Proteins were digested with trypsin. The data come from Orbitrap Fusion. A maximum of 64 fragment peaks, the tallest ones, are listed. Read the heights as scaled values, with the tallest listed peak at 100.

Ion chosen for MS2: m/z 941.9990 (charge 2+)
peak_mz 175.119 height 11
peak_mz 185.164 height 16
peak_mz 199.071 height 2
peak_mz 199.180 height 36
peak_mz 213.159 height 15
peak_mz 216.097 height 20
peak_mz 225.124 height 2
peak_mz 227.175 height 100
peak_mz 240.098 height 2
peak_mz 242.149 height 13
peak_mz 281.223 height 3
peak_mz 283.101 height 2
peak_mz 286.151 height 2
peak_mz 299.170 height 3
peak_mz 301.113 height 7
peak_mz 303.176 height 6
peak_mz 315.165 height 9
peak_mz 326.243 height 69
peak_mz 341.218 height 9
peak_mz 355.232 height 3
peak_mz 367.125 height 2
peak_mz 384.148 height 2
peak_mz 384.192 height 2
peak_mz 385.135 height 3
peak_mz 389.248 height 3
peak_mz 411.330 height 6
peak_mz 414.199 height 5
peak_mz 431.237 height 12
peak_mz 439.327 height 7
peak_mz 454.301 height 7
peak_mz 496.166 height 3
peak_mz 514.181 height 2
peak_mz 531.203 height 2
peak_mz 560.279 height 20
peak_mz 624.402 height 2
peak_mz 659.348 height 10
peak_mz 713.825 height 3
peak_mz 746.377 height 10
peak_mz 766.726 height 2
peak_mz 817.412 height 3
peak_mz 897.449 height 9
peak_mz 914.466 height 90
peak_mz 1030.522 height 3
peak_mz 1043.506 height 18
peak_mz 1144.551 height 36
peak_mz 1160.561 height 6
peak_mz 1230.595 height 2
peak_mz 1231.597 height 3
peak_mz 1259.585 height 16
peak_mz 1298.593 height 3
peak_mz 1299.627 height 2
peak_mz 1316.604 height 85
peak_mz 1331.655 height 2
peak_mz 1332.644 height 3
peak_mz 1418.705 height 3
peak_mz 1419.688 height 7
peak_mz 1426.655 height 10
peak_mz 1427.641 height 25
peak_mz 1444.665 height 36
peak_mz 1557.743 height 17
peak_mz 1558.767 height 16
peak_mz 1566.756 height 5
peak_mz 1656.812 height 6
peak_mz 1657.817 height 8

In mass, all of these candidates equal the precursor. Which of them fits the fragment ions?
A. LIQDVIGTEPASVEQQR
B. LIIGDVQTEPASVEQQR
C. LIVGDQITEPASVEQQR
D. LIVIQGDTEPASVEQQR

D, peptide LIVIQGDTEPASVEQQR.

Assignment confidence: 99%
Fragment assignments: y1 at 175.12, internal IV-CO at 185.16, a2 at 199.18, internal IV at 213.16, b2 at 227.18, internal IQ at 242.15, y2-NH3 at 286.15, internal IQG at 299.17, internal QGD at 301.11, y2 at 303.18, b3 at 326.24, internal VIQ at 341.22, a4 at 411.33, internal IQGD at 414.20, y3 at 431.24, b4 at 439.33, internal IVIQ at 454.30, y4 at 560.28, b6 at 624.40, y5 at 659.35, y13-H2O^2 at 713.83, y6 at 746.38, y7 at 817.41, y8-NH3 at 897.45, y8 at 914.47, y9 at 1043.51, y10 at 1144.55, y11 at 1259.59, y12-H2O at 1298.59, y12 at 1316.60, y13-H2O at 1426.66, y13-NH3 at 1427.64, y13 at 1444.67, y14 at 1557.74, y15 at 1656.81, y15 iso1 at 1657.82